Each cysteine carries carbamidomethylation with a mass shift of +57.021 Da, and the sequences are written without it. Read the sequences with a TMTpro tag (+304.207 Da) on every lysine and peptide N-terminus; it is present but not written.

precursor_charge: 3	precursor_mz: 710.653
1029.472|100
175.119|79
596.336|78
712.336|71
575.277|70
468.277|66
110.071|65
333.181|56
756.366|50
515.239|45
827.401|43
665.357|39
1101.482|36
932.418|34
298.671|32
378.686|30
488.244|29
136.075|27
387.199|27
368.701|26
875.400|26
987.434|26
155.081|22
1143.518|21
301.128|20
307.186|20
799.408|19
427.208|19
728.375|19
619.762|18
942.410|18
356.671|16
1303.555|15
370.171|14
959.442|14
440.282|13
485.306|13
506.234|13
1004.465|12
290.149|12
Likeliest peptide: YQCACNPGYHSTPDR
Estimated probability: 99%
Modifications: only the fixed ones; Theoretical neutral mass: 2128.9379 Da; Intensity explained: 79%; Taxon: Homo sapiens; Neutral mass: 2128.937 Da; Order taken from the database: none
Peak assignments: [(175.119, "y1 +R"), (290.149, "y2 +D"), (387.199, "y3 +P"), (488.244, "y4 +T"), (575.277, "y5 +S"), (712.336, "y6 +H"), (356.671, "y6++"), (875.400, "y7 +Y"), (932.418, "y8 +G"), (1029.472, "y9 +P"), (515.239, "y9++"), (1143.518, "y10 +N"), (1303.555, "y11 +C"), (468.277, "b1 +Y"), (596.336, "b2 +Q"), (756.366, "b3 +C"), (827.401, "b4 +A"), (987.434, "b5 +C"), (1101.482, "b6 +N"), (370.171, "y3-NH3"), (506.234, "y9-H2O++"), (440.282, "a1"), (728.375, "a3"), (799.408, "a4"), (959.442, "a5"), (155.081, "internal-PG"), (301.128, "internal-YH"), (110.071, "H immonium"), (136.075, "Y immonium")]

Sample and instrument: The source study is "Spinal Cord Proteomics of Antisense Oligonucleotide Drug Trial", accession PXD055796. Species of origin: Homo sapiens. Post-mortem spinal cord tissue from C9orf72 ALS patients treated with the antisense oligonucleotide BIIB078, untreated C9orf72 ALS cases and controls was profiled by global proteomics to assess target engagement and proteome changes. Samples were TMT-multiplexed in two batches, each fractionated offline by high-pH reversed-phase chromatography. Sample details: run type: fraction series; material: spinal cord tissue; extract: high-pH reversed-phase peptide fraction; fraction: 56. The protein sample was treated with trypsin for digestion. Instrument = Orbitrap Astral; fragmentation = HCD.